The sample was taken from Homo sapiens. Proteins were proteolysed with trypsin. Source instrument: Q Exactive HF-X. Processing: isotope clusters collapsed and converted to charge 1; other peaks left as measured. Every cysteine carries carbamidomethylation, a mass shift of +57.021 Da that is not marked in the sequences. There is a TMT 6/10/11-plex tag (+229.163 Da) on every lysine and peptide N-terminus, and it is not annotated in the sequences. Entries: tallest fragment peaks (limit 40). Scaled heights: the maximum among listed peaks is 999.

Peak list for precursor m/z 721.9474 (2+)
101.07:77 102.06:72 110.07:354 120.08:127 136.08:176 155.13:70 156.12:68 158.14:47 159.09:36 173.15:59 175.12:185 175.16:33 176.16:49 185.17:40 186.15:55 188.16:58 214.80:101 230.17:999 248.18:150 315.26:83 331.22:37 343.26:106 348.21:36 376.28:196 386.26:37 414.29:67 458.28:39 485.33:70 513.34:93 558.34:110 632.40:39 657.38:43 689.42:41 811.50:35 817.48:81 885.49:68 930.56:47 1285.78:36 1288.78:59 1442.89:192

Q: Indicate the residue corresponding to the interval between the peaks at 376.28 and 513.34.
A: Observed difference: 137.06. Matching residue: histidine (H). Residue mass: 137.06.

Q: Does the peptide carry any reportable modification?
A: No.

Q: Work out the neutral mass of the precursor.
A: That works out to 1441.880 Da: (m/z − 1.00728) × 2.

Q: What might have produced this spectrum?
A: {"LAAFGQLHK": 0.99}

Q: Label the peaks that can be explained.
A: imm(Q) at 101.07, imm(H) at 110.07, imm(F) at 120.08, tag ion at 230.17, a1+ at 315.26, b1+ at 343.26, y1+ at 376.28, b2+ at 414.29, b3+ at 485.33, y2+ at 513.34, b4+ at 632.40, b5+ at 689.42, y5+ at 811.50, b6+ at 817.48, b7+ at 930.56, p+ at 1442.89